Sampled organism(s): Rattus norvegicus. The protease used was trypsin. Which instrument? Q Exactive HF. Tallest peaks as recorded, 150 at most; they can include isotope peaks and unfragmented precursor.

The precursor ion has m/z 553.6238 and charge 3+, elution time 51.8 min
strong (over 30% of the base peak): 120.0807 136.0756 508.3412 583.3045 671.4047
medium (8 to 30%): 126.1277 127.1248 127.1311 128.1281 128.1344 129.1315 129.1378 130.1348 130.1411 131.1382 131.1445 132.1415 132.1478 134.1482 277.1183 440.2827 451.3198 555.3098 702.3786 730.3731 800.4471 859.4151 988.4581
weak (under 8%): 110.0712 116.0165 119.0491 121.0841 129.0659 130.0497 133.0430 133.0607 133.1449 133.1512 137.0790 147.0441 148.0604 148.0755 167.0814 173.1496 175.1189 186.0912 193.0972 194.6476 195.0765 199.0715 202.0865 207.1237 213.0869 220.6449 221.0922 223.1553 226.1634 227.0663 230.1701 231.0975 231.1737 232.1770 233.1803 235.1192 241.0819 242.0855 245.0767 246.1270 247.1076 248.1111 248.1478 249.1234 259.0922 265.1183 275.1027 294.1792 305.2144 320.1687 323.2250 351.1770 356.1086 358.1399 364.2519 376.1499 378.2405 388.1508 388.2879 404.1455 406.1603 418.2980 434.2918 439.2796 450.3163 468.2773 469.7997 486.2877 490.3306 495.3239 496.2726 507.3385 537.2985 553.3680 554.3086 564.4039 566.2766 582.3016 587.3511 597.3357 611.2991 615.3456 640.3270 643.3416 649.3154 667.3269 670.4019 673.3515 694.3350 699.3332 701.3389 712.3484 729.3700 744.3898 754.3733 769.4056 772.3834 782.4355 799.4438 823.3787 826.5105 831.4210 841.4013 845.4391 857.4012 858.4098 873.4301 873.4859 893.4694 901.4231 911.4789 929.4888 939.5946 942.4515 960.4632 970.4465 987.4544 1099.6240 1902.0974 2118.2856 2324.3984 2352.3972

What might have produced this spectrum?
[TMTpro]-DYFEEYGK[TMTpro]
Conf.: firm, 98%

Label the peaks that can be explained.
120.0807 is immonium F; 121.0841 is immonium F isotope; 126.1277 is tag reporter; 127.1248 is tag reporter; 127.1311 is tag reporter; 128.1281 is tag reporter; 128.1344 is tag reporter; 129.1315 is tag reporter; 129.1378 is tag reporter; 130.1348 is tag reporter; 130.1411 is tag reporter; 131.1382 is tag reporter; 131.1445 is tag reporter; 132.1415 is tag reporter; 132.1478 is tag reporter; 133.1449 is tag reporter; 133.1512 is tag reporter; 134.1482 is tag reporter; 136.0756 is immonium Y; 137.0790 is immonium Y isotope; 193.0972 is internal YG-CO; 221.0922 is internal YG; 226.1634 is y1^2+; 231.0975 is internal EE-CO; 241.0819 is internal EE-H2O; 242.0855 is internal EE-H2O isotope; 249.1234 is internal FE-CO; 259.0922 is internal EE; 277.1183 is internal FE; 305.2144 is tag ion; 388.1508 is internal FEE-H2O; 406.1603 is internal FEE; 434.2918 is y1-NH3; 451.3198 is y1; 490.3306 is y2-H2O; 508.3412 is y2; 555.3098 is a2; 583.3045 is b2; 671.4047 is y3; 702.3786 is a3; 730.3731 is b3; 782.4355 is y4-H2O; 800.4471 is y4; 831.4210 is a4; 841.4013 is b4-H2O; 859.4151 is b4; 911.4789 is y5-H2O; 929.4888 is y5; 960.4632 is a5; 970.4465 is b5-H2O; 988.4581 is b5